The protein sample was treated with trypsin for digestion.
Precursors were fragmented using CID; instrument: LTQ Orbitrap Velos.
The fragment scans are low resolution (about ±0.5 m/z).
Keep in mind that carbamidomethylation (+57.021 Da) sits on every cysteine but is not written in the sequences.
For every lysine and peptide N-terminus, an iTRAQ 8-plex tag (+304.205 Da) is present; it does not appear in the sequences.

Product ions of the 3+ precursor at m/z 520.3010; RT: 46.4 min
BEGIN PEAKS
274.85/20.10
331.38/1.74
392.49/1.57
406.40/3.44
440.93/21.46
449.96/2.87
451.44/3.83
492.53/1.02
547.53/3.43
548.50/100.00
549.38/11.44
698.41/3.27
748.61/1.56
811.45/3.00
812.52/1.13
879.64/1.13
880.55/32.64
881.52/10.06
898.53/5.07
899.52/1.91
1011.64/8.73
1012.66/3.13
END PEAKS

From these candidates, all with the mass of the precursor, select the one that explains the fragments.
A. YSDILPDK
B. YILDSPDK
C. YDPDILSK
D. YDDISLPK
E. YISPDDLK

(D)
The number of matched b and y ions is 1 for A, 1 for B, 2 for C, 9 for D and 2 for E.

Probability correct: 99%
Ions assigned:
| m/z | ion |
|---|---|
| 274.85 | y2 2+ |
| 406.40 | b4 2+ |
| 440.93 | b5-H2O 2+ |
| 449.96 | b5 2+ |
| 451.44 | y1 |
| 548.50 | y2 |
| 549.38 | y2 13C |
| 698.41 | b3 |
| 748.61 | y4 |
| 811.45 | b4 |
| 812.52 | b4 13C |
| 880.55 | b5-H2O |
| 881.52 | b5-H2O 13C |
| 898.53 | b5 |
| 899.52 | b5 13C |
| 1011.64 | b6 |
| 1012.66 | b6 13C |